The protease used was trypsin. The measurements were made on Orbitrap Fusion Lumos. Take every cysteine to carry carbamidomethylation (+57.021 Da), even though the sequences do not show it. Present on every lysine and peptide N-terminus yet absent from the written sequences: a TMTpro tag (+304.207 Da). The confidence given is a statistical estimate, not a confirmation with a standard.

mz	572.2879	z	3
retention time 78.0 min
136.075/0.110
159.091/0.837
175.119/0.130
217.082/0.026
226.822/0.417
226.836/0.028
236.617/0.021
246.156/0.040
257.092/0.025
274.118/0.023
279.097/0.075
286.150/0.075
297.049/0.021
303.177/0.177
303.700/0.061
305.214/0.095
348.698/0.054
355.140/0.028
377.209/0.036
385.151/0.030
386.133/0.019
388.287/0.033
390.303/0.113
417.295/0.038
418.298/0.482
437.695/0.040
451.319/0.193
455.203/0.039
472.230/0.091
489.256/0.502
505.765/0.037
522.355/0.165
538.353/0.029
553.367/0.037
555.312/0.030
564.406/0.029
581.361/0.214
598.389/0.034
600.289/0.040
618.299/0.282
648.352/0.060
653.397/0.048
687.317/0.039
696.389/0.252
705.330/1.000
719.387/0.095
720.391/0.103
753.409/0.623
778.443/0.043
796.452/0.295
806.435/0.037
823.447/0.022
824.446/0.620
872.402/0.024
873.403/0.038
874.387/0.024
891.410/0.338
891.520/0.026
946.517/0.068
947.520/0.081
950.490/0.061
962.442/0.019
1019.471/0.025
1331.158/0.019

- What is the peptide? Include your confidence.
  LYDGAWSEWGAR
Probability: 99%

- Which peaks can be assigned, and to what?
  705.330,y6
159.091,imm. W
753.409,b4
824.446,b5
489.256,y4
418.298,b1
891.410,y7
796.452,a5
618.299,y5
696.389,b3
581.361,b2
303.177,y3
175.119,y1
390.303,a1
136.075,imm. Y
305.214,intact tag
472.230,y4-NH3
286.150,y3-NH3
279.097,int YD
246.156,y2
600.289,y5-H2O
437.695,y7-NH3^2
687.317,y6-H2O
873.403,y7-H2O
553.367,a2
806.435,b5-H2O
217.082,int SE
1019.471,y9
874.387,y7-NH3
274.118,int WS
236.617,y4-NH3^2
962.442,y8
Probable second peptide in the scan: EVDALGGLMAK, charge 3, m/z 571.33; its peaks: y1 451.319, y2 522.355, b3 648.352, y3 653.397, b4 719.387, b7 946.517